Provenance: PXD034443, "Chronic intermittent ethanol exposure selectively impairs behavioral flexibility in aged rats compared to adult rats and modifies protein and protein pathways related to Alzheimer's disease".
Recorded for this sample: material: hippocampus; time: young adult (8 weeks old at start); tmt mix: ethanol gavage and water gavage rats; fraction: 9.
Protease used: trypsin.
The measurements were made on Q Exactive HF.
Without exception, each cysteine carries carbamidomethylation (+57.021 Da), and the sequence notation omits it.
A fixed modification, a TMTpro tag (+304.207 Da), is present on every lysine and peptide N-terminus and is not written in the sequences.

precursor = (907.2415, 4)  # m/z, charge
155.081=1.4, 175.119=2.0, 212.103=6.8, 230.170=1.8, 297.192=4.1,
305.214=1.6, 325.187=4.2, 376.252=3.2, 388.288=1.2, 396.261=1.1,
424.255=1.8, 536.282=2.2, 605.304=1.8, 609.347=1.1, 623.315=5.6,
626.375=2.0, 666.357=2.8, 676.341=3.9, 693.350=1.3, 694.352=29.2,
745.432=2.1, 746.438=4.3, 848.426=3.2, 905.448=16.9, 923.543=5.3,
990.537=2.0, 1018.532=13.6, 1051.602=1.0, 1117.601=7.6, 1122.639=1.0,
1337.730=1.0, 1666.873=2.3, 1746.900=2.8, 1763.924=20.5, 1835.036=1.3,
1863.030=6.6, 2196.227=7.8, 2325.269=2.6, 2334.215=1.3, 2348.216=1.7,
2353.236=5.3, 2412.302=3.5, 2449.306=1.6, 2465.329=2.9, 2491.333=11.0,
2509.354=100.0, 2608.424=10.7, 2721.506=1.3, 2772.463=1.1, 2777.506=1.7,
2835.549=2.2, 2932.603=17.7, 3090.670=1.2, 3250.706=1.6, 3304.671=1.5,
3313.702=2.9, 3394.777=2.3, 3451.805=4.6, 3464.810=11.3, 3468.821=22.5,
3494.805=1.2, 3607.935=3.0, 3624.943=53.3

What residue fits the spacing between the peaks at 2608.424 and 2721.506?
The gap equals 113.082 and corresponds to leucine or isoleucine (L/I), which has a residue mass of 113.084.

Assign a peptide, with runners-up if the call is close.
ACSAPGGLVPSEKPPTMSQAQPSIPRPTR
Match probability: 99%

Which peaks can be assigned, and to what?
155.08 internal PG | 175.12 y_1 | 212.10 internal PGG | 305.21 whole tag | 325.19 internal PGGL | 376.25 b_1 | 424.26 internal PGGLV | 536.28 b_2 | 605.30 b_3-H2O | 609.35 y_5-NH3 | 623.32 b_3 | 626.38 y_5 | 666.36 a_4 | 676.34 b_4-H2O | 694.35 b_4 | 746.44 internal PSEK | 848.43 b_6 | 905.45 b_7 | 923.54 y_8 | 990.54 a_8 | 1018.53 b_8 | 1051.60 y_9 | 1117.60 b_9 | 1122.64 y_10 | 1337.73 y_12 | 1666.87 y_15 | 1746.90 y_16-NH3 | 1763.92 y_16 | 1835.04 a_13 | 1863.03 b_13 | 2196.23 y_17 | 2325.27 y_18 | 2412.30 y_19 | 2491.33 y_20-H2O | 2509.35 y_20 | 2608.42 y_21 | 2721.51 y_22 | 2835.55 y_24 | 2932.60 y_25 | 3090.67 y_27 | 3250.71 y_28

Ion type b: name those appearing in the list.
b1, b2, b3, b4, b6, b7, b8, b9 and b13.